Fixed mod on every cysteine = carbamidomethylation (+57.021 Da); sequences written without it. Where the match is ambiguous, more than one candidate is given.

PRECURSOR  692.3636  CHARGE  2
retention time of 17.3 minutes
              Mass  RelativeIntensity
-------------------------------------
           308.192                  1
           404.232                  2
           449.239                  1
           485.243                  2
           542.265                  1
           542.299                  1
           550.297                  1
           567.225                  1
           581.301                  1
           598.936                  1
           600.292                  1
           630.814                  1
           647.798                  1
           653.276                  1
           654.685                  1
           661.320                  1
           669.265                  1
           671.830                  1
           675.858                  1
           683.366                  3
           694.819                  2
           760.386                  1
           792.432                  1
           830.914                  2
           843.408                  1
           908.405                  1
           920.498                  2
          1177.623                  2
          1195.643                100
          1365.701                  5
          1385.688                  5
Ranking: {"STPPLQVWAQEK": "90%"}
Modifications: none
Calculated monoisotopic mass: 1382.7194 Da
Matched intensity: 72%
Bonds covered: 3 of 11
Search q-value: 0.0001
From protein: PDZ/DHR/GLGF domain protein (Amuc_0461, B2UNI7)
Taxon: Akkermansia muciniphila
Neutral mass: 1382.713 Da
Residues the ladder does not order: S1-T2, P3-Q6, W8-K12
Marked peaks: 661.32 y_5; 760.39 y_6; 1195.64 y_10; 1177.62 y_10-H2O; 683.37 precursor-H2O++

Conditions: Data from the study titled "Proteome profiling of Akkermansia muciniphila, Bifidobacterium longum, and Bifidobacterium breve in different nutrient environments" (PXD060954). The sample is from Akkermansia muciniphila ATCC BAA-835. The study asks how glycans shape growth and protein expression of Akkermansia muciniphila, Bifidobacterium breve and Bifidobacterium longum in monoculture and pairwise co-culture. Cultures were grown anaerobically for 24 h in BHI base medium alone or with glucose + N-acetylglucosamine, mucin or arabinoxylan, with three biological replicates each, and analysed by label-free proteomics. Recorded for this sample: strain: ATCC BAA-835; treatment: monoculture; medium: BHI base medium; material: cell pellet; time: 24 h. Proteolysis was carried out with trypsin. Spectra were acquired on timsTOF Pro.